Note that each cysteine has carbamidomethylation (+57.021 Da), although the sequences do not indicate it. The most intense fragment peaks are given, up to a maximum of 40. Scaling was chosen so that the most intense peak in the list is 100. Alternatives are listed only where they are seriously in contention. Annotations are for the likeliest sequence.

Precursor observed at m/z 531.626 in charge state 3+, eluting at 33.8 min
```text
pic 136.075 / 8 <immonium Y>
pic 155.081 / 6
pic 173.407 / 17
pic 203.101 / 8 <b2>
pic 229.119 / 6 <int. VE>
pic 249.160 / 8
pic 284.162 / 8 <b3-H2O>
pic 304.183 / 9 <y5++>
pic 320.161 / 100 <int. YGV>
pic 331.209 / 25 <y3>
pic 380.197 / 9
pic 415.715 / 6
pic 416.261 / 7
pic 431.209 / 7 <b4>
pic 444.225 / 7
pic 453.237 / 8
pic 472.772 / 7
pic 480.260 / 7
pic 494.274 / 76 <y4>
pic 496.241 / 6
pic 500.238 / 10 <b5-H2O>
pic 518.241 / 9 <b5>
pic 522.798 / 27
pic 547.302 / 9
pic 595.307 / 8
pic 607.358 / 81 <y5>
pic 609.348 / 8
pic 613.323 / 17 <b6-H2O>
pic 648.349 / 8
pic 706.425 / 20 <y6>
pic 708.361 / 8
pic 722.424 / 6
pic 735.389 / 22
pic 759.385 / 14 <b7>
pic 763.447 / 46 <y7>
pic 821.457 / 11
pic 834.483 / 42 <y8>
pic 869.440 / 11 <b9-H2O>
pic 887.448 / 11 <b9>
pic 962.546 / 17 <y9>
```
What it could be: {"TTVESIQAGVLYGVR": "99%"}
PTMs: none
Theoretical neutral mass: 1591.8570 Da
Share of listed intensity explained: 73%
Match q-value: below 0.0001
Precursor neutral mass: 1591.856 Da
Order taken from the database: V3-E4, G13-R15

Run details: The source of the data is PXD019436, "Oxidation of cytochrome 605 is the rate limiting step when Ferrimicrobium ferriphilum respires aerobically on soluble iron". This one is from Ferrimicrobium acidiphilum DSM 19497. Sample details: strain: DSM 19497; material: cells. Digestion: trypsin. Instrument = Orbitrap Fusion; fragmentation = HCD.